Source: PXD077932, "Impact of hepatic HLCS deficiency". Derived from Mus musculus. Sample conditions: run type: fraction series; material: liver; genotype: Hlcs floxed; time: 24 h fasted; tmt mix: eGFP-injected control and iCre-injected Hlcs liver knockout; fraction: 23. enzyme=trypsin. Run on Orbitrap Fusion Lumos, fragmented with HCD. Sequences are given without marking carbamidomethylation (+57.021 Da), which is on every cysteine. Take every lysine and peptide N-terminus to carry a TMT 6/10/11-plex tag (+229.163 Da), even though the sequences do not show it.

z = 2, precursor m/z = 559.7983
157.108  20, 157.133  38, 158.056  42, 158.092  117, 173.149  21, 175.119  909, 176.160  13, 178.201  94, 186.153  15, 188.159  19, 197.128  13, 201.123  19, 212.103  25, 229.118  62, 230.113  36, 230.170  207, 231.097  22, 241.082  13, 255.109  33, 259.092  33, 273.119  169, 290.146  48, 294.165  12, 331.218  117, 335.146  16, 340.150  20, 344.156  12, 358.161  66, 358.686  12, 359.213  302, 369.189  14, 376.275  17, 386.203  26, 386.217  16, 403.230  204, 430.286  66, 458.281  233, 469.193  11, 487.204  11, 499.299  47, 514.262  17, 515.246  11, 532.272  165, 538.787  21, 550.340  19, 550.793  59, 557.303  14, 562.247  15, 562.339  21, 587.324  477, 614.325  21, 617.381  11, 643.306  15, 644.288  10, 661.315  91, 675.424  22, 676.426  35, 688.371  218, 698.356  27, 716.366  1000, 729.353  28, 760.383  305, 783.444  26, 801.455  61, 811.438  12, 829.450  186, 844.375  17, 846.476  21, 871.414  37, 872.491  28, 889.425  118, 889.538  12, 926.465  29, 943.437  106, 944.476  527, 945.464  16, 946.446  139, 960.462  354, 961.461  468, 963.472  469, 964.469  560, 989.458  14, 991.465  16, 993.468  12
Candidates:
* EVEEIDR (secure, 99%)
PTMs: only the fixed ones
Chemical formula: C44[13C]4H80N11[15N]O18
Calculated monoisotopic mass: 1117.5818 Da
Error: +0.2 ppm
Explained intensity: 65%
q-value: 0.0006
Source protein: Phosphoenolpyruvate carboxykinase, cytosolic [GTP] (Pck1, Q9Z2V4)
Species: Mus musculus
Order taken from the database: none
Assignments: y1 (175.119) | y2 (290.146) | y3 (403.230) | y4 (532.272) | y5 (661.315) | y6 (760.383) | b1 (359.213) | b2 (458.281) | b3 (587.324) | b4 (716.366) | b5 (829.450) | b6 (944.476) | y1-H2O (157.108) | y1-NH3 (158.092) | y2-NH3 (273.119) | y3-NH3 (386.203) | y4-H2O (514.262) | y4-NH3 (515.246) | y5-H2O (643.306) | y5-NH3 (644.288) | b4-H2O (698.356) | b5-H2O (811.438) | b6-H2O (926.465) | a1 (331.218) | a2 (430.286) | a4 (688.371) | a5 (801.455) | precursor-H2O^2 (550.793) | int VE-CO (201.123) | int VE (229.118) | int EE-CO (231.097) | int EE-H2O (241.082) | int EE (259.092) | int VEE-H2O (340.150) | int VEE (358.161) | int EEID (487.204) | tag ion (230.170)